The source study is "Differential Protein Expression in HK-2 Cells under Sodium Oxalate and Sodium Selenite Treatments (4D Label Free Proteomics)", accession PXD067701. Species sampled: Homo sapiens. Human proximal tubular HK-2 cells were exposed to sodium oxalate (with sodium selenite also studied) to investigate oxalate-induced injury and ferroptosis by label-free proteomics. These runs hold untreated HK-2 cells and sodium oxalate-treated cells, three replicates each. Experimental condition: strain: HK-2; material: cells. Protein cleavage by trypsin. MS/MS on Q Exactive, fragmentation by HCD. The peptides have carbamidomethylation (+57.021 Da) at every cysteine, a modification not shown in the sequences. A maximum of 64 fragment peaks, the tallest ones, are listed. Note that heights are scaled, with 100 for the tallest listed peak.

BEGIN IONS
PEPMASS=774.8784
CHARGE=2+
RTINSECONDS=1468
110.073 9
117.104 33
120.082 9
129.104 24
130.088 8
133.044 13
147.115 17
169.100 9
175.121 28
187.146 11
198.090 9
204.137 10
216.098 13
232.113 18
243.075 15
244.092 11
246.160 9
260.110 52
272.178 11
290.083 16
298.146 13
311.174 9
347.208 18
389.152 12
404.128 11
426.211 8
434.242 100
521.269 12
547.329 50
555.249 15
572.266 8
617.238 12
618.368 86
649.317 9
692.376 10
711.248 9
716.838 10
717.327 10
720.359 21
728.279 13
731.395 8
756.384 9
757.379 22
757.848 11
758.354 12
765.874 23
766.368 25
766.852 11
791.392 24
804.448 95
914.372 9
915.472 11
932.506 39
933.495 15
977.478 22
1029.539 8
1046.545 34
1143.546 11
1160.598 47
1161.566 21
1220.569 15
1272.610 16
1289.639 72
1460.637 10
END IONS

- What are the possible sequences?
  {"QSINEWAAQTTDGK": "near certain"}

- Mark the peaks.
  {"y_1": 147.115, "y_2": 204.137, "y_5": 521.269, "y_6": 649.317, "y_7": 720.359, "y_8": 791.392, "y_9": 977.478, "y_11": 1220.569, "b_2": 216.098, "b_5": 572.266, "b_6": 758.354, "y_1-H2O": 129.104, "y_1-NH3": 130.088, "b_2-H2O": 198.090, "b_3-H2O": 311.174, "b_5-NH3": 555.249, "precursor-H2O++": 765.874, "precursor-NH3++": 766.368}

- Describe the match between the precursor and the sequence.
  m/z calculated: 774.8681. Resulting error: +13.3 ppm.

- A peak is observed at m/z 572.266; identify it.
  The ion at m/z 572.266 is b_5, corresponding to the first 5 residues (QSINE), charge 1+.

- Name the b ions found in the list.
  b2, b5 and b6.

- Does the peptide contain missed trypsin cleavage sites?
  None were missed.